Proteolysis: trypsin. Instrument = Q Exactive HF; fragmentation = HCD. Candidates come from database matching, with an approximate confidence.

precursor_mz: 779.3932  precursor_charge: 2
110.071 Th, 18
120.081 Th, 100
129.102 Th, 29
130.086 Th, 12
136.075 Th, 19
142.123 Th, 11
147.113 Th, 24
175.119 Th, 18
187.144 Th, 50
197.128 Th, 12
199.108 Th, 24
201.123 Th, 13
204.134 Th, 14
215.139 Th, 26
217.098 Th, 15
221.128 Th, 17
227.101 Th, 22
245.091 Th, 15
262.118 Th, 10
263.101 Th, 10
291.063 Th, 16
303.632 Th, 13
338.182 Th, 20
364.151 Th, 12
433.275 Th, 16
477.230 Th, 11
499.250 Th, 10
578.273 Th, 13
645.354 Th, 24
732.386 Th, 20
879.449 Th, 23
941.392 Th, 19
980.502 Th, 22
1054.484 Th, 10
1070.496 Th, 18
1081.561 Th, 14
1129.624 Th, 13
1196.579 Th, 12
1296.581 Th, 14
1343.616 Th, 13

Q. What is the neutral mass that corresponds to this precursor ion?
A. From (m/z − 1.00728) × 2 we get 1556.772 Da.

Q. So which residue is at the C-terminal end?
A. That is lysine (K).

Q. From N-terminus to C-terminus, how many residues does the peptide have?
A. 14 residues long.

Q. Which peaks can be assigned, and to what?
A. 147.113: y1 +K; 433.275: y4 +TGK; 645.354: y6 +PN(deam); 732.386: y7 +S; 879.449: y8 +F; 980.502: y9 +T; 1081.561: y10 +T; 1196.579: y11 +D; 215.139: b2 +LT; 477.230: b4 +FD; 578.273: b5 +T; 129.102: y1-H2O; 130.086: y1-NH3; 197.128: b2-H2O; 187.144: a2; 263.101: int. FD; 364.151: int. TFD; 499.250: int. PN(deam)TGK; 120.081: immonium F

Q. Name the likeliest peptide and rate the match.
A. LTFDTTFSPN(deam)TGKK
Conf.: 0.98

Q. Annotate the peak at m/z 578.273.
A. m/z 578.273 corresponds to b5, i.e. the first 5 residues (LTFDT), charge 1+.

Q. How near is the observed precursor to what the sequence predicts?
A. Theory gives m/z 779.3934; the error is then -0.3 ppm.